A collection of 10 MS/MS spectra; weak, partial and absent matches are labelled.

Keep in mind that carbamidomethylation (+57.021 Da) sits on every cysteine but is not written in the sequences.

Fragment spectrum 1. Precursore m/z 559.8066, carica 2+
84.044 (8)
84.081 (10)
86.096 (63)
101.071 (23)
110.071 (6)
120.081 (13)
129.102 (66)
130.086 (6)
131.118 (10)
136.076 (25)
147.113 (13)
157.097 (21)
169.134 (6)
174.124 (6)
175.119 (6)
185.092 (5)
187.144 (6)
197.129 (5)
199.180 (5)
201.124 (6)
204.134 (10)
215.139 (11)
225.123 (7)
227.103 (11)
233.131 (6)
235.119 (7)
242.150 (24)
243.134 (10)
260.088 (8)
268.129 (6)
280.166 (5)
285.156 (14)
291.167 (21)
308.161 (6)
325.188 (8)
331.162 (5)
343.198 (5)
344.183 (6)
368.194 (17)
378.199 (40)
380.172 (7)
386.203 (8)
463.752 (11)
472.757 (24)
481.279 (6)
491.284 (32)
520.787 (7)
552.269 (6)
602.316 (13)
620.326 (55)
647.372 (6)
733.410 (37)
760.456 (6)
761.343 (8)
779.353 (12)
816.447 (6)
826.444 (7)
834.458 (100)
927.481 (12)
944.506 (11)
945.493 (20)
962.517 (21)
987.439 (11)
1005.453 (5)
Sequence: [Acetyl]-LQTLELSSGK isolated at M+1 [85%]; or none of these [15%]
Bond coverage: 9 of 9; Precursor neutral mass: 1117.599 Da (M+1 peak)
Peak assignments: 834.46 is y8; 129.10 is y1-H2O; 86.10 is imm(L/I); 620.33 is y6; 378.20 is y4; 733.41 is y7; 491.28 is y5; 472.76 is y9-H2O^2; 101.07 is imm(Q); 962.52 is y9; 291.17 is y3; 945.49 is y9-NH3; 602.32 is y6-H2O; 147.11 is y1; 215.14 is internal-TL; 944.51 is y9-H2O; 204.13 is y2; 243.13 is internal-LE; 84.08 is imm(K-NH3); 84.04 is imm(E-H2O); 325.19 is internal-QTL-H2O; 225.12 is internal-LE-H2O; 816.45 is y8-H2O; 130.09 is y1-NH3; 201.12 is internal-LS; 344.18 is internal-TLE; 187.14 is internal-TL-CO; 197.13 is internal-TL-H2O; 343.20 is internal-QTL

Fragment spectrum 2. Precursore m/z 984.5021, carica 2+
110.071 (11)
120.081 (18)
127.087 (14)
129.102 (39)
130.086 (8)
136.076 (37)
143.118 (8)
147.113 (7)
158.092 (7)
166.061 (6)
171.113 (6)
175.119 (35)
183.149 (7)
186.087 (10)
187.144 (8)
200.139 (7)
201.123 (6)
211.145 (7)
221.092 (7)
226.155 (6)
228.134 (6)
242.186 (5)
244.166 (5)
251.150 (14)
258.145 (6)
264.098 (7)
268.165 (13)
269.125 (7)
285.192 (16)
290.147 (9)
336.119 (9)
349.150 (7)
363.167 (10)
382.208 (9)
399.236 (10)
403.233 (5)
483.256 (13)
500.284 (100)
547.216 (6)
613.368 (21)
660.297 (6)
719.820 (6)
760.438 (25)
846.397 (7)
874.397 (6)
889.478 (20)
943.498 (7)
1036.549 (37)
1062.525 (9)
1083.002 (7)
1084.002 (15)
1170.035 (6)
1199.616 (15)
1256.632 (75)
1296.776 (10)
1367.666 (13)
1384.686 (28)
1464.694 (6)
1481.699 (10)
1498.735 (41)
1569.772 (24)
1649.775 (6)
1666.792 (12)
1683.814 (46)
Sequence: [Acetyl]-IKNANQGYFEFLPIDR isolated at M+1 [90%]; or [Acetyl]-IKN[Deamidated]ANQGYFEFLPIDR [5%]
A deamidated peptide is hard to tell from a heavier isotope of the unmodified one.
Bond coverage: 14 of 15; Precursor neutral mass: 1966.990 Da (M+1 peak)
Peak assignments, taking the likeliest candidate: 500.28 is y4; 1256.63 is y10; 1683.81 is y14; 1498.74 is y12; 1036.55 is y8; 136.08 is imm(Y); 175.12 is y1; 1384.69 is y11; 760.44 is y6; 1569.77 is y13; 613.37 is y5; 889.48 is y7; 120.08 is imm(F); 1199.62 is y9; 483.26 is y4-NH3; 1367.67 is y11-NH3; 1666.79 is y14-NH3; 1481.70 is y12-NH3; 186.09 is internal-NA; 290.15 is y2; 158.09 is y1-NH3; 349.15 is internal-QGY; 183.15 is internal-LP-CO; 211.15 is internal-LP; 221.09 is internal-GY; 403.23 is y3

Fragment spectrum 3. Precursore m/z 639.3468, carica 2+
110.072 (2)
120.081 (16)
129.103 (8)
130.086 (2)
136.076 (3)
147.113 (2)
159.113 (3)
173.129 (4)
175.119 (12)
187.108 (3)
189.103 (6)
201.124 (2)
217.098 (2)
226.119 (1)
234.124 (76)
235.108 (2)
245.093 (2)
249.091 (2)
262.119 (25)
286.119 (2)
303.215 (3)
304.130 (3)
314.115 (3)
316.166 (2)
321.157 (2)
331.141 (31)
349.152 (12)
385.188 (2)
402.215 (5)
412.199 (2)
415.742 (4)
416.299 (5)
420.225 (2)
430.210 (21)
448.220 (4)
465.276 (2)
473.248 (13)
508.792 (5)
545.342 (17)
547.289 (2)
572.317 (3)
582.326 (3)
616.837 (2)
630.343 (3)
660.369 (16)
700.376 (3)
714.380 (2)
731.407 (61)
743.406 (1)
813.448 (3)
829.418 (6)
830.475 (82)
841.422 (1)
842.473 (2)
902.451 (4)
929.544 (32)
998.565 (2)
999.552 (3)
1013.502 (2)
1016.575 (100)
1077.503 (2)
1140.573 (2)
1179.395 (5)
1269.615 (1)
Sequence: unidentified
Precursor neutral mass: 1276.679 Da

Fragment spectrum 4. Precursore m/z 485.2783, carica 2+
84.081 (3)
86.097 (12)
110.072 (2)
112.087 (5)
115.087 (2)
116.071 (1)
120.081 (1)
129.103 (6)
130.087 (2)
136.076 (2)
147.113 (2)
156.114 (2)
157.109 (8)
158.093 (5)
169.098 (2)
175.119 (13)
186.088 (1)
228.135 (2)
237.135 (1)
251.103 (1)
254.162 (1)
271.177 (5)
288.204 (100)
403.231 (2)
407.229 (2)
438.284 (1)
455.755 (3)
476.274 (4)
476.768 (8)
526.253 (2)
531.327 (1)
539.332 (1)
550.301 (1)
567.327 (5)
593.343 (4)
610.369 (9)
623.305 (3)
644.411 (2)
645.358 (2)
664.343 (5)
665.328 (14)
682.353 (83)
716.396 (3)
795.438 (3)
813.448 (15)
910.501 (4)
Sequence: no confident match
Precursor neutral mass: 968.542 Da

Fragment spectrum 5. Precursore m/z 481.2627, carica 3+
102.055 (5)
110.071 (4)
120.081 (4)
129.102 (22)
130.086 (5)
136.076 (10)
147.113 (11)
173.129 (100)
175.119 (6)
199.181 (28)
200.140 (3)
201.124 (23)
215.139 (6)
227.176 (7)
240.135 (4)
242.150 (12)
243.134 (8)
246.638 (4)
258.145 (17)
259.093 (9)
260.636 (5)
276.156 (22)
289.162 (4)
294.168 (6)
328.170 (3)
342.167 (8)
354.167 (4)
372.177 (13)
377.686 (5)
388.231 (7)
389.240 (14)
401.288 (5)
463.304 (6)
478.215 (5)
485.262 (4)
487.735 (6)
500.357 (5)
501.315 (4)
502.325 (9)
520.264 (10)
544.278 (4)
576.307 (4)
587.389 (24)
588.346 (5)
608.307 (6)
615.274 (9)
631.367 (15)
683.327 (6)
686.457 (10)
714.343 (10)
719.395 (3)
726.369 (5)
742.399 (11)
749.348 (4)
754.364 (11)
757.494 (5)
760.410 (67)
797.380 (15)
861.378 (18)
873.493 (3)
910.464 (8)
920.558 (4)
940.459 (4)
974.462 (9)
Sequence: LIGALIM[Oxidation]VHSDEK [99%]
Precursor mass error: +1.1 ppm; Bond coverage: 9 of 12; Precursor neutral mass: 1440.766 Da
Peak assignments: 199.18 is a2; 129.10 is y1-H2O; 276.16 is y2; 861.38 is y7; 258.15 is y2-H2O; 797.38 is y7-CH4SO; 242.15 is internal-IGA; 147.11 is y1; 714.34 is y6; 974.46 is y8; 615.27 is y5; 910.46 is y8-CH4SO; 227.18 is b2; 608.31 is y11^2; 487.74 is y8^2; 130.09 is y1-NH3; 478.22 is y4; 102.06 is imm(E); 110.07 is imm(H); 576.31 is y11-CH4SO^2; 544.28 is y9^2

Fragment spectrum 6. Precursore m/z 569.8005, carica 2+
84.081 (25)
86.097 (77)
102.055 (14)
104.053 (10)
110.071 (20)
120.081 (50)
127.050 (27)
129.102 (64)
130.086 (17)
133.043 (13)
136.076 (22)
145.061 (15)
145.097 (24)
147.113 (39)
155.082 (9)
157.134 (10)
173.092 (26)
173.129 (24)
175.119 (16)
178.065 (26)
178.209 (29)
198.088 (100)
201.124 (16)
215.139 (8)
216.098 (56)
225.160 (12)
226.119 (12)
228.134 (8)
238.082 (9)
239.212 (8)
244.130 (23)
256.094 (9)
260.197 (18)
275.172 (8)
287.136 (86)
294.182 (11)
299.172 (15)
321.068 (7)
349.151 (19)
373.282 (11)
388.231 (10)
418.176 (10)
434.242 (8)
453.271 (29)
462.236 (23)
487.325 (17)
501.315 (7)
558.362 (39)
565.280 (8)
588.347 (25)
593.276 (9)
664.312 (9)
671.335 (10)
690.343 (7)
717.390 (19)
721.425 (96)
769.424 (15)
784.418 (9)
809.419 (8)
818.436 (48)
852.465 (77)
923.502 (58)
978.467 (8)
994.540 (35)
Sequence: [Acetyl]-TAAMYANLIK isolated at M+1 [90%]
Bond coverage: 9 of 9; Precursor neutral mass: 1137.586 Da (M+1 peak)
Peak assignments: 721.43 is y6; 852.47 is y7; 86.10 is imm(L/I); 129.10 is y1-H2O; 923.50 is y8; 558.36 is y5; 147.11 is y1; 994.54 is y9; 84.08 is imm(K-NH3); 462.24 is internal-YANL; 136.08 is imm(Y); 349.15 is internal-YAN; 260.20 is y2; 487.33 is y4; 130.09 is y1-NH3; 299.17 is internal-ANL; 373.28 is y3; 104.05 is imm(M)

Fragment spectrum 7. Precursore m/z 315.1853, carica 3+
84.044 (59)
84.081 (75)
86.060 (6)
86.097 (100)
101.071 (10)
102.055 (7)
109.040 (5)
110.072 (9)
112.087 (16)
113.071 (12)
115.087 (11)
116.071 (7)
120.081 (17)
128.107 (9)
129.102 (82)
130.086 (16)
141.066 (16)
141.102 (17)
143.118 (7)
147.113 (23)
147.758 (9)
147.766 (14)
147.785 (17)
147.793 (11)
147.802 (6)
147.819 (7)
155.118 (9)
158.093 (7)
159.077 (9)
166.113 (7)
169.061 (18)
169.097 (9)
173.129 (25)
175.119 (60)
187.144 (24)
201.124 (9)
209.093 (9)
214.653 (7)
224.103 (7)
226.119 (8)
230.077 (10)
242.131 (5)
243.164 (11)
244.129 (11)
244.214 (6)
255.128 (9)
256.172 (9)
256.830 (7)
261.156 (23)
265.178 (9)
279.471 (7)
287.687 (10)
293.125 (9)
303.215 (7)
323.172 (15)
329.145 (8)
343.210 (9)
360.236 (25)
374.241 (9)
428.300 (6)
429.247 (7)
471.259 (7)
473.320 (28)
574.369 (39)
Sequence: unknown
Precursor neutral mass: 942.534 Da

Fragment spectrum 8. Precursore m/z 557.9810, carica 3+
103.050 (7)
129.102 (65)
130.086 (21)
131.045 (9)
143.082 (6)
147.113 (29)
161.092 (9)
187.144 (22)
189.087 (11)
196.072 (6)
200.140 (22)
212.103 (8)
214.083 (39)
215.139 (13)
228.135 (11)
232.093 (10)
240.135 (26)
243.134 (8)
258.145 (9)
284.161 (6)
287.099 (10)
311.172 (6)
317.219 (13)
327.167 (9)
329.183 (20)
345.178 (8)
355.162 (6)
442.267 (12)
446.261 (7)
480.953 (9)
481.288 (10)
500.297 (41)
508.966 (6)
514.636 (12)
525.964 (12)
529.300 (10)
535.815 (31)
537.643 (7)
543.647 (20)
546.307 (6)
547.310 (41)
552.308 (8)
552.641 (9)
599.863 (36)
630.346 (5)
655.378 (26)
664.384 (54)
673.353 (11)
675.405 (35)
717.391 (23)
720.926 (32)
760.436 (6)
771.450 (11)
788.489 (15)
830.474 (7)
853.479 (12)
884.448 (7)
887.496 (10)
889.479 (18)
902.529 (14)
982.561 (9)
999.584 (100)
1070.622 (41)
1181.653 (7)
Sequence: [Acetyl]-STIEKAPNIKTEGLK isolated at M+1 [99%]
Bond coverage: 13 of 14; Precursor neutral mass: 1670.921 Da (M+1 peak)
Peak assignments: 999.58 is y9; 129.10 is y1-H2O; 664.38 is y12^2; 547.31 is y5; 500.30 is y9^2; 1070.62 is y10; 599.86 is y11^2; 675.41 is y6; 720.93 is y13^2; 535.82 is y10^2; 147.11 is y1; 240.14 is internal-EK-H2O; 655.38 is y12-H2O^2; 200.14 is internal-KA; 187.14 is internal-TI-CO; 130.09 is y1-NH3; 329.18 is internal-EKA; 788.49 is y7; 902.53 is y8; 215.14 is internal-TI; 317.22 is y3; 514.64 is y14^3; 442.27 is internal-IEKA; 771.45 is y14^2; 228.14 is internal-NI; 529.30 is y5-H2O; 481.29 is y13^3 13C; 480.95 is y13^3; 258.15 is internal-EK; 982.56 is y9-NH3; 212.10 is internal-PN; 243.13 is internal-IE; 446.26 is y4; 311.17 is internal-EKA-H2O

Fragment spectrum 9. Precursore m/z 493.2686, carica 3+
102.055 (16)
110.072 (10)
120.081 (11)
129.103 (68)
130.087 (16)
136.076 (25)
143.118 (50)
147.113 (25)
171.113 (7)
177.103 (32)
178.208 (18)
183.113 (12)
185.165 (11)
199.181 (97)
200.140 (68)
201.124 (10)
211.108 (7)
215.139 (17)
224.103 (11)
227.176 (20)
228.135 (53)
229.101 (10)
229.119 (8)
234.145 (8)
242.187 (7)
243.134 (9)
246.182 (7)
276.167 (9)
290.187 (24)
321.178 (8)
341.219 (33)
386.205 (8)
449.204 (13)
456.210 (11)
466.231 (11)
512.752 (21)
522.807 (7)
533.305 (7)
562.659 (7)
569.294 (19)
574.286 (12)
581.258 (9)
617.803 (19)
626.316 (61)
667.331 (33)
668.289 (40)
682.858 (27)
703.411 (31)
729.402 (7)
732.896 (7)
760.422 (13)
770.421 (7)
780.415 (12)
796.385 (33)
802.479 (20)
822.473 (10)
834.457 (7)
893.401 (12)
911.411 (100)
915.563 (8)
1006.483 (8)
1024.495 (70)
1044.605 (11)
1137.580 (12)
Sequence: no reliable match
Precursor neutral mass: 1476.784 Da

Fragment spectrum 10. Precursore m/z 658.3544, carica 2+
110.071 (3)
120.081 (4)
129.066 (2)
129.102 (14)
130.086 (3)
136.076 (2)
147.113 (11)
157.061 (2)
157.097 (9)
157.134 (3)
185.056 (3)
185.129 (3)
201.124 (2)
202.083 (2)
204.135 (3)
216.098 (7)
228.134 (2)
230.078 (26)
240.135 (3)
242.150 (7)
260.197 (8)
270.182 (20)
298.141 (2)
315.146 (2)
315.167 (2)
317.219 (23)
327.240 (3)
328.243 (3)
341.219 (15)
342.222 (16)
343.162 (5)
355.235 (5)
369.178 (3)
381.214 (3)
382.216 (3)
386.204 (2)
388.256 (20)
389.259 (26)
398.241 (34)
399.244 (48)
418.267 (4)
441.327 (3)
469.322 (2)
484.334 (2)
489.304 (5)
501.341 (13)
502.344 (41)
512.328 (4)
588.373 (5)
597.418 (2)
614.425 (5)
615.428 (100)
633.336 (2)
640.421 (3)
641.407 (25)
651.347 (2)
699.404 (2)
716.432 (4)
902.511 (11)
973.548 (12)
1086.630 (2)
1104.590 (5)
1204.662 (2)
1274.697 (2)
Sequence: NN[Deamidated]IAWQVATLGK [70%]; or N[Deamidated]NIAWQVATLGK [30%]
The peaks do not settle the modification site.
Precursor neutral mass: 1314.694 Da
Peak assignments, taking the likeliest candidate: 230.08 is b2; 317.22 is y3; 129.10 is y1-H2O; 973.55 is y9; 147.11 is y1; 902.51 is y8; 489.30 is y5; 343.16 is b3; 588.37 is y6; 716.43 is y7; 418.27 is y4; 130.09 is y1-NH3; 204.14 is y2; 315.17 is a3; 202.08 is a2; 699.40 is y7-NH3; 1086.63 is y10

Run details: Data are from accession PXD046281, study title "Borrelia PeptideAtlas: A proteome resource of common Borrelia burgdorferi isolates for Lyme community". The sample derives from Borreliella burgdorferi.